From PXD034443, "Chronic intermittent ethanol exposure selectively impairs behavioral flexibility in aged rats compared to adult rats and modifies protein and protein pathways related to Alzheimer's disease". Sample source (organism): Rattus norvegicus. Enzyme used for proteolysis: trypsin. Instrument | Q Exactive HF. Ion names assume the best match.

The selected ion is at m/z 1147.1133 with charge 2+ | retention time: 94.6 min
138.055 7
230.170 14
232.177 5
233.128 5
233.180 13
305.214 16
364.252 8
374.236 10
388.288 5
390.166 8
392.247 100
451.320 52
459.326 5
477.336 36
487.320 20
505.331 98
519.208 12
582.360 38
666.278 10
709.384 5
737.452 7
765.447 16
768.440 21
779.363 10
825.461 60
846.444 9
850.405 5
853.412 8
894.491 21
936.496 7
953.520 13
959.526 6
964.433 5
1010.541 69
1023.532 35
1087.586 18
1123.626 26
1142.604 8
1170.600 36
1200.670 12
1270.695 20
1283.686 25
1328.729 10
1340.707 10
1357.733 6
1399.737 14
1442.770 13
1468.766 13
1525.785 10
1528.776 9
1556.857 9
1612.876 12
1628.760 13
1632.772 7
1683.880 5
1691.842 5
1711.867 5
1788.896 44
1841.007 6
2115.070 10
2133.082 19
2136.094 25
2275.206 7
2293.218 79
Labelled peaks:
305.21 intact tag
364.25 a1
390.17 PYE internal
392.25 b1
451.32 y1
477.34 a2
487.32 b2-H2O
505.33 b2
519.21 PYEE internal
582.36 y2
666.28 PYEEF internal
737.45 a4
765.45 b4
768.44 y3
779.36 PYEEFL internal
825.46 y4
894.49 b5
936.50 y5-NH3
953.52 y5
1010.54 y6
1023.53 b6
1123.63 y7
1142.60 a7
1170.60 b7
1270.70 y8
1283.69 b8
1340.71 b9
1399.74 y9
1468.77 b10
1525.79 b11
1528.78 y10
1683.88 a12
1691.84 y11
1711.87 b12
1788.90 y12
2293.22 parent
Match: [TMTpro]-SIPYEEFLGQGWMK[TMTpro]
P(correct): 0.99
Precursor error: +0.5 ppm | Bond coverage: 13 of 13 | Order taken from the database: none